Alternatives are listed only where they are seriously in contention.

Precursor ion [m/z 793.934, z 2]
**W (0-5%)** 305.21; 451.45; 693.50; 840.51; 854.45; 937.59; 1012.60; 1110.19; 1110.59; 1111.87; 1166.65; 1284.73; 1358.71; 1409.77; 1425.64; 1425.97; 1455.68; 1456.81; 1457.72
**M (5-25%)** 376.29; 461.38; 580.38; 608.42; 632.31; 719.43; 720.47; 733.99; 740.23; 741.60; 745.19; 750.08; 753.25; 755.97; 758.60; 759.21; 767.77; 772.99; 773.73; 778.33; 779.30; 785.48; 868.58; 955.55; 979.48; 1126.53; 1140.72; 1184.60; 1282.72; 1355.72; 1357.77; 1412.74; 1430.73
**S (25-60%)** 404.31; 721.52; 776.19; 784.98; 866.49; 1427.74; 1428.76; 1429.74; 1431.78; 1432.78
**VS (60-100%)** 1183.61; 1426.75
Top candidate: (+304.21)-VGFLFSGQGSQR
Confidence: 99%
Lower-ranked matches: none in contention
Theoretical neutral mass: 1585.8537 Da
Intensity explained: 41%
Cleavages seen: 10 of 11
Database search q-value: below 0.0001
Observed mass: 1585.853 Da
Order not fixed by the main ion series: G9-S10
Identified fragments: {"a1": 376.29, "b1": 404.31, "b2": 461.38, "a3": 580.38, "b3": 608.42, "y6": 632.31, "a4": 693.50, "y7": 719.43, "y7 isotope": 720.47, "b4": 721.52, "prec-18^2": 784.98, "a5": 840.51, "y8": 866.49, "b5": 868.58, "b6-18": 937.59, "b6": 955.55, "y9": 979.48, "b7": 1012.60, "y10": 1126.53, "b8": 1140.72, "y11-17": 1166.65, "y11": 1183.61, "y11 isotope": 1184.60, "b10": 1284.73, "b11": 1412.74}

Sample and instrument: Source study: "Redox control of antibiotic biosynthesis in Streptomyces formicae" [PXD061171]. Taxon: Streptomyces formicae. Recorded for this sample: material: whole-cell biomass; medium: SFM agar; time: 5 days growth. Digestion protease: trypsin. Run on Orbitrap Eclipse, fragmented with CID. Fragment masses are of low resolution, good to about 0.5 m/z.